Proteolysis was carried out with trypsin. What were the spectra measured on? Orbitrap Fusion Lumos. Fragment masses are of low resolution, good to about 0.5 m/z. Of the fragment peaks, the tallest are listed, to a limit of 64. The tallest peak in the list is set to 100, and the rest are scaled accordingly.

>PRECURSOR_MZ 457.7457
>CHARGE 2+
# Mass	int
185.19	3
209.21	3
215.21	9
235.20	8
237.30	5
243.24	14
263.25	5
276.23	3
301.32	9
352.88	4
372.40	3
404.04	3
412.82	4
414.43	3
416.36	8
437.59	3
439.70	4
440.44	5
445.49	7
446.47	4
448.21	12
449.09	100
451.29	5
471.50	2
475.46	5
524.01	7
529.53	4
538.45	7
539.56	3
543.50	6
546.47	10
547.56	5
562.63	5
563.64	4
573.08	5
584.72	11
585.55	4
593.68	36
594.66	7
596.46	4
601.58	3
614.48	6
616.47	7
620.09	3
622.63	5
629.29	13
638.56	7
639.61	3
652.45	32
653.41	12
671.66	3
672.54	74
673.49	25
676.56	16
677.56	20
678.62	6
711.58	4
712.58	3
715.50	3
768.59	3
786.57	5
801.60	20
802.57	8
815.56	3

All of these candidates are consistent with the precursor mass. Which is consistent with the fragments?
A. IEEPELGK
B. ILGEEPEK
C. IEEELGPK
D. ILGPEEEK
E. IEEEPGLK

C
b and y ions with a match: 8 for A, 5 for B, 10 for C, 4 for D and 7 for E.

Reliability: very strong
Fragment ions: 301.32 -> y3 | 414.43 -> y4 | 543.50 -> y5 | 672.54 -> y6 | 801.60 -> y7 | 243.24 -> b2 | 372.40 -> b3 | 614.48 -> b5 | 768.59 -> b7 | 596.46 -> b5-H2O | 215.21 -> a2 | 449.09 -> prec-H2O(2+) | 673.49 -> y6 M+1 | 802.57 -> y7 M+1